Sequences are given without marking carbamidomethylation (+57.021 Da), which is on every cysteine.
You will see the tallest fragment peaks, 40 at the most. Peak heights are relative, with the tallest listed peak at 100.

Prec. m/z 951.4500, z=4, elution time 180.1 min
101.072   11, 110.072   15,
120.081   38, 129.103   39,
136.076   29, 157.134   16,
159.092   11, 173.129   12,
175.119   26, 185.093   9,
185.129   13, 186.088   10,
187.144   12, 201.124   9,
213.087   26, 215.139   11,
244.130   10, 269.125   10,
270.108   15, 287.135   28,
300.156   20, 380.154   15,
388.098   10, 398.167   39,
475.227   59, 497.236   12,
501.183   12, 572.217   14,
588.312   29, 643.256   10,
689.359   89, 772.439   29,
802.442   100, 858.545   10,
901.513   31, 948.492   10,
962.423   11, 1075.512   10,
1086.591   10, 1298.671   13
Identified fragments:
y1 +R 175.12
y4 +GNE 475.23
y5 +I 588.31
y6 +T 689.36
y7 +I 802.44
y8 +V 901.51
y10 +GQ 1086.59
y12 +PD 1298.67
b2 +AL 185.13
b3 +D 300.16
y2-NH3 287.14
a2 157.13
int(SL-CO) 173.13
int(PD-CO) 185.09
int(GQ) 186.09
int(IT-CO) 187.14
int(SL) 201.12
int(PD) 213.09
int(IT) 215.14
int(ATA) 244.13
int(PDG) 270.11
int(PDGQ) 398.17
int(PDGQV) 497.24
imm(Q) 101.07
imm(F) 120.08
imm(Y) 136.08
Top hit: ALDFEQEM(ox)ATAASSSSLEKSYELPDGQVITIGNER, 0.90
Mods: oxidation on M8
Elemental formula: C161H256N42O62S
Calculated monoisotopic mass: 3801.7891 Da
Precursor mass error: -4.8 ppm
Intensity explained: 77%
Precursor neutral mass: 3801.771 Da
Residues the ladder does not order: A1-L2, F4-L23, P24-D25, G26-Q27, G32-E34

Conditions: The specimen is from Homo sapiens. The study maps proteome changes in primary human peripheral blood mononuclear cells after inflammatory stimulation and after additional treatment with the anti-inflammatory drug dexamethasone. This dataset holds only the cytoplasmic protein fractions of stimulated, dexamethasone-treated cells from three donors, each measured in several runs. Conditions of this sample: material: peripheral blood mononuclear cells; treatment: inflammatory stimulation plus dexamethasone; extract: cytoplasmic proteins. The experiment used HCD for fragmentation.